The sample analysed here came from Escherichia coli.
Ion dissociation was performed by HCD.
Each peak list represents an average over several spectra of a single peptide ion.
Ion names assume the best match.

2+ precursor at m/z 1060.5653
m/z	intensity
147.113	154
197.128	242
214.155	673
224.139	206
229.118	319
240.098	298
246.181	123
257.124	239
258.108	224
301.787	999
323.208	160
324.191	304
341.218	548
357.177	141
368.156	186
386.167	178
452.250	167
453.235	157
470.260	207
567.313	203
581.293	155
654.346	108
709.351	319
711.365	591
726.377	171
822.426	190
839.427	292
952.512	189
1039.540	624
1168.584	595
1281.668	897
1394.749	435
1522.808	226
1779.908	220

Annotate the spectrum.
[(147.113, "y(1)"), (214.155, "a(2)"), (224.139, "b(2)-H2O"), (229.118, "int(VE)"), (240.098, "int(EQ-H2O)"), (246.181, "y(2)"), (257.124, "int(QQ)"), (258.108, "int(EQ)"), (323.208, "b(3)-H2O"), (324.191, "b(3)-NH3"), (341.218, "b(3)"), (357.177, "int(VEQ)"), (368.156, "int(EQQ-H2O)"), (386.167, "int(EQQ)"), (452.250, "b(4)-H2O"), (453.235, "b(4)-NH3"), (470.260, "b(4)"), (567.313, "y(5)"), (581.293, "b(5)-NH3"), (654.346, "y(6)"), (709.351, "b(6)-NH3"), (711.365, "y(7)"), (726.377, "b(6)"), (822.426, "b(7)-NH3"), (839.427, "y(8)"), (1039.540, "y(10)"), (1394.749, "y(13)"), (1522.808, "y(14)"), (1779.908, "y(16)")]

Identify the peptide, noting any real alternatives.
QLVEQQILESIQGSGTYVK, 99%

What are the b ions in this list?
b3, b4 and b6.

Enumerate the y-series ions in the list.
y1, y2, y5, y6, y7, y8, y10, y13, y14 and y16.

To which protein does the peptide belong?
Mannosyl-D-glycerate transport/metabolism system repressor MngR (mngR, P13669), residues 52 to 70.

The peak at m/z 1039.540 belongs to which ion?
At m/z 1039.540: y(10), corresponding to the last 10 residues (SIQGSGTYVK), charge 1+.